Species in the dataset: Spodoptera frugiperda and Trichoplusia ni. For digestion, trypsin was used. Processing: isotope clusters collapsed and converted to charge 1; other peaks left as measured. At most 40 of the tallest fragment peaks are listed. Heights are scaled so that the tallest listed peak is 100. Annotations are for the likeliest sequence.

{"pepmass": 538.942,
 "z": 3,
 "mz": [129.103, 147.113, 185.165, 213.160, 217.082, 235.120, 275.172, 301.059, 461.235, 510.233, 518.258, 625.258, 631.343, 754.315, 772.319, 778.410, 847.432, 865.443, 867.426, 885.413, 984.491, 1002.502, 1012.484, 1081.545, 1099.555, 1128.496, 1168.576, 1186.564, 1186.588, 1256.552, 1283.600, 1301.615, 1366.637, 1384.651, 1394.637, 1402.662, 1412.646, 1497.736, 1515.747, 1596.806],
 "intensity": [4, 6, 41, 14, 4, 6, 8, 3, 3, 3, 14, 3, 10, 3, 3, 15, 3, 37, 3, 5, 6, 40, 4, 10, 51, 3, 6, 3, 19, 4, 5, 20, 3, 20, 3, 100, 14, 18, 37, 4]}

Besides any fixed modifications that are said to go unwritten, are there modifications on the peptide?
No, none to report.

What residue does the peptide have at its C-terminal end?
Lysine, written K.

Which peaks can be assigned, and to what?
147.113 y1, 275.172 y3, 461.235 y5, 518.258 y6, 631.343 y7, 778.410 y8, 865.443 y9, 1002.502 y10, 1099.555 y11, 1186.588 y12, 1301.615 y13, 1402.662 y14, 1515.747 y15, 213.160 b2, 129.103 y1-H2O, 847.432 y9-H2O, 1081.545 y11-H2O, 1168.576 y12-H2O, 1283.600 y13-H2O, 1384.651 y14-H2O, 1497.736 y15-H2O, 185.165 a2, 217.082 internal TD, 235.120 internal PH

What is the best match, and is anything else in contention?
VLTDSPHSFLGGEGAK [0.99]

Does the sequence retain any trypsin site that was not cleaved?
No, none.

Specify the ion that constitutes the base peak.
That peak, m/z 1402.662, is y14: the last 14 residues (TDSPHSFLGGEGAK), charge 1+.

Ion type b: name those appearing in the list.
b2.

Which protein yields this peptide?
Probable isoaspartyl peptidase/L-asparaginase GA20639 isoform X1 (LOC113491893, A0A7E5V9E1, Trichoplusia ni), residues 190 to 205.